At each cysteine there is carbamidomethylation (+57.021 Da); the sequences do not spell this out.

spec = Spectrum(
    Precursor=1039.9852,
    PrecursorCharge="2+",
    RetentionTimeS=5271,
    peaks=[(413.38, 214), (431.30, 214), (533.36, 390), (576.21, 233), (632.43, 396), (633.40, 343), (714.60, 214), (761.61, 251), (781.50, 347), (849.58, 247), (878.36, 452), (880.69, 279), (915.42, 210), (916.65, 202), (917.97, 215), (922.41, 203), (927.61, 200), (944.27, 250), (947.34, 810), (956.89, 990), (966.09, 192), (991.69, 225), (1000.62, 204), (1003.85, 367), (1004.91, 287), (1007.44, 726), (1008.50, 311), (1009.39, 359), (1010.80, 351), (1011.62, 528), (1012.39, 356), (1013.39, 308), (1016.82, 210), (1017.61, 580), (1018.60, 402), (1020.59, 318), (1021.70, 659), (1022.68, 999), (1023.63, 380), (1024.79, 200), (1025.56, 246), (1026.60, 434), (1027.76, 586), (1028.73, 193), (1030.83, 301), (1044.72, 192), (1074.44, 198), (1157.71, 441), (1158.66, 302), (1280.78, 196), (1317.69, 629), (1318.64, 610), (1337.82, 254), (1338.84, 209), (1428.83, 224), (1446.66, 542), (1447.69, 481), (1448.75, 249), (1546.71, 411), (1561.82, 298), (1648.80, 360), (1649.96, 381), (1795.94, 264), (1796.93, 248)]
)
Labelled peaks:
- 533.36: y4
- 632.43: y5
- 761.61: y6
- 1044.72: y8
- 1157.71: y9
- 1317.69: y10
- 1446.66: y11
- 1561.82: y12
- 781.50: y12 2+
- 1648.80: y13
- 1795.94: y14
- 431.30: b3
- 922.41: b7
- 1546.71: b12
- 1428.83: y11-H2O
- 413.38: b3-H2O
- 1030.83: parent-H2O 2+
- 1158.66: y9 13C
- 1649.96: y13 13C
- 1796.93: y14 13C
Best hit: WPFSDECIPWEVWTVK
Assignment confidence: 0.99
Close rivals: none in contention
Modified residues: only the fixed ones; Elemental formula: C100H135N21O26S; Precursor error: -2.4 ppm; Cleavages seen: 10 of 15; Source protein: Autophagy-related protein 101 (Atg101, Q9D8Z6); Residues the ladder does not order: W1-P2, P9-W10, W13-K16

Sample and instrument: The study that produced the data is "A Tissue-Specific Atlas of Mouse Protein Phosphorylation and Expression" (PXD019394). The sample is from Mus musculus. The sample: run type: fraction series; material: brain; extract: whole proteome, in-gel tryptic digest; fraction: 11. The protease here was trypsin. Acquired on LTQ Orbitrap with CID. The fragment scans are low resolution (about ±0.5 m/z).